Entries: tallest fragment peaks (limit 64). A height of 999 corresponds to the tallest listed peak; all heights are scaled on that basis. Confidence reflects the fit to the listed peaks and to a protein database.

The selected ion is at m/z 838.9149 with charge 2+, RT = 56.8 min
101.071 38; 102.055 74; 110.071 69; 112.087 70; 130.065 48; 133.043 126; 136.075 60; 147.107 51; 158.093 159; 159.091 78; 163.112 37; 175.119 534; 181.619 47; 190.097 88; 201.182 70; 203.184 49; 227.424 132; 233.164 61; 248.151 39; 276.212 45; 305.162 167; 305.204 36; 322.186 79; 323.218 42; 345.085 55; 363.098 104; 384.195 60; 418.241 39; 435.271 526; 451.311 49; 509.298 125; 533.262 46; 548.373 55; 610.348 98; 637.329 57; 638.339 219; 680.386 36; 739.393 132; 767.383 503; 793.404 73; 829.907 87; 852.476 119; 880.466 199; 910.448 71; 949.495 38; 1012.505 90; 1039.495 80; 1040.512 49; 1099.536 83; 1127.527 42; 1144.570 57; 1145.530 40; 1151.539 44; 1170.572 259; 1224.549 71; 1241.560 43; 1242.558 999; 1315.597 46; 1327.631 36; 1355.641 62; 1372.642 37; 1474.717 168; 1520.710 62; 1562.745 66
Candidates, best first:
1. [iTRAQ8plex]-FE[Carbamidomethyl]ELC[Carbamidomethyl]SDLFR, probability 0.35
Measured neutral mass: 1675.815 Da
Fragment assignments: 102.055 = imm E; 112.087 = imm R-NH3; 133.043 = imm C(cam); 158.093 = y1-NH3; 175.119 = y1; 305.162 = y2-NH3; 322.186 = y2; 345.085 = internal C[Carbamidomethyl]SD-H2O; 363.098 = internal C[Carbamidomethyl]SD; 418.241 = y3-NH3; 435.271 = y3; 533.262 = y4-NH3; 610.348 = a2; 637.329 = y5; 638.339 = b2; 739.393 = a3; 767.383 = b3; 829.907 = prec-H2O^2; 852.476 = a4; 880.466 = b4; 910.448 = y7; 1012.505 = a5; 1039.495 = y8; 1040.512 = b5; 1099.536 = a6; 1127.527 = b6; 1224.549 = b7-H2O; 1242.558 = b7; 1355.641 = b8

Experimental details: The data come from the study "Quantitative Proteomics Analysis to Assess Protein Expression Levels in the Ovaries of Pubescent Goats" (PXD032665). The specimen is from Capra hircus. Conditions of this sample: strain: Anhui white goat; material: ovary; itraq mix: prepubertal and pubertal ovaries. Digested with trypsin. Instrument = Q Exactive HF.